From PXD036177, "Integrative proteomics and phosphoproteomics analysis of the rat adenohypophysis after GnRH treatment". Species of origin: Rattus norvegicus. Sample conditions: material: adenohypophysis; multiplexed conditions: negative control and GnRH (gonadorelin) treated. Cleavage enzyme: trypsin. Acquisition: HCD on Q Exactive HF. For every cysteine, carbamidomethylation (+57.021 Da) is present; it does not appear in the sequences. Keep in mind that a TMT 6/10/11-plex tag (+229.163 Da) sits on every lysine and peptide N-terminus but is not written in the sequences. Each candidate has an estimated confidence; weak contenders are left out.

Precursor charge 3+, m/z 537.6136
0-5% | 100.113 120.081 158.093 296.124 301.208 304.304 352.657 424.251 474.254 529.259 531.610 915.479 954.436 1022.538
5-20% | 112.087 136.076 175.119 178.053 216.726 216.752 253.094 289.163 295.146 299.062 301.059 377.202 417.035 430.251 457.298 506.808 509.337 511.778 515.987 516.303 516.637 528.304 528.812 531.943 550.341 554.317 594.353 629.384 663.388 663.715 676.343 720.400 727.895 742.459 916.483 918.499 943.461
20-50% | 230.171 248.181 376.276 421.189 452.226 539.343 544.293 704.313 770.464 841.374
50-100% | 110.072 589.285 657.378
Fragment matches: 175.119: y1 +R, 289.163: y3 +GG, 452.226: y4 +Y, 589.285: y5 +H, 295.146: y5++, 704.313: y6 +D, 352.657: y6++, 841.374: y7 +H, 421.189: y7++, 301.208: b1 +A, 430.251: b2 +E, 544.293: b3 +N, 657.378: b4 +L, 770.464: b5 +L, 511.778: b7++ +HD, 158.093: y1-NH3, 516.303: a3, 629.384: a4, 531.610: parent-H2O+++, 531.943: parent-NH3+++, 253.094: internal-HD, 110.072: immonium H, 112.087: immonium R-NH3, 136.076: immonium Y, 230.171: tag ion
First choice: AENLLHDHYGGR
ID confidence: high
Modifications: only the fixed ones | Molecular formula: C67[13C]4H108N21[15N]O21 | Error: +1.6 ppm | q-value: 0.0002 | Precursor neutral mass: 1609.819 Da